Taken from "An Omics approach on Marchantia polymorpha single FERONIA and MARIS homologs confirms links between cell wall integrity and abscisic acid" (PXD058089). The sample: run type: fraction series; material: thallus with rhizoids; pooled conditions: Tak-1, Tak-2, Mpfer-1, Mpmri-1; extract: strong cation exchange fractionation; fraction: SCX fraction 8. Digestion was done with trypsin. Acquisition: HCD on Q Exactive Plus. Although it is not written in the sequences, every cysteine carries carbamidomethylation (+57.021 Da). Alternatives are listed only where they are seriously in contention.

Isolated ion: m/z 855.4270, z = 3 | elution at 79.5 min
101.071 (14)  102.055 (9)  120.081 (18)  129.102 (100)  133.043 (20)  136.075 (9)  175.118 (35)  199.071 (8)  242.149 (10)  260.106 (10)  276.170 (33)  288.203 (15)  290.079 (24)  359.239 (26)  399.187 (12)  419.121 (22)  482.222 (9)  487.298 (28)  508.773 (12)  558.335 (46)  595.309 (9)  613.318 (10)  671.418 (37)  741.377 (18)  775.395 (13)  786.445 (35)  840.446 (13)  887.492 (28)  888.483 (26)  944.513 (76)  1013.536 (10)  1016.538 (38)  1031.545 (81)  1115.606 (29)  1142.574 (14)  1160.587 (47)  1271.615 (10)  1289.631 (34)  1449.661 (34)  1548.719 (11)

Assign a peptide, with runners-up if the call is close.
FKPTEATLQVCEESGTDLAQAIR
Estimated confidence: 99%

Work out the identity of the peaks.
1031.55: y10 | 944.51: y9 | 1160.59: y11 | 558.34: y5 | 1016.54: b9 | 671.42: y6 | 175.12: y1 | 786.45: y7 | 1289.63: y12 | 1449.66: y13 | 276.17: b2 | 1115.61: b10 | 487.30: y4 | 887.49: y8 | 359.24: y3 | 888.48: b8 | 290.08: int(CE) | 419.12: int(CEE) | 133.04: immonium C(cam) | 120.08: immonium F | 288.20: y2 | 101.07: immonium Q | 1142.57: y11-H2O | 775.40: b7 | 508.77: b9++ | 399.19: int(PTEA) | 1548.72: y14 | 242.15: int(LQ) | 1271.62: y12-H2O | 260.11: int(VC) | 613.32: int(PTEATL) | 1013.54: y10-H2O | 102.06: immonium E

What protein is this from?
Flavodoxin-like domain-containing protein (AXG93_1052s1090, A0A176VWM7), residues 567 to 589; the same sequence is also encoded elsewhere (other genes: 1).

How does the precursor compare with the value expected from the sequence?
The deviation from the calculated m/z of 855.4269 is +0.1 ppm.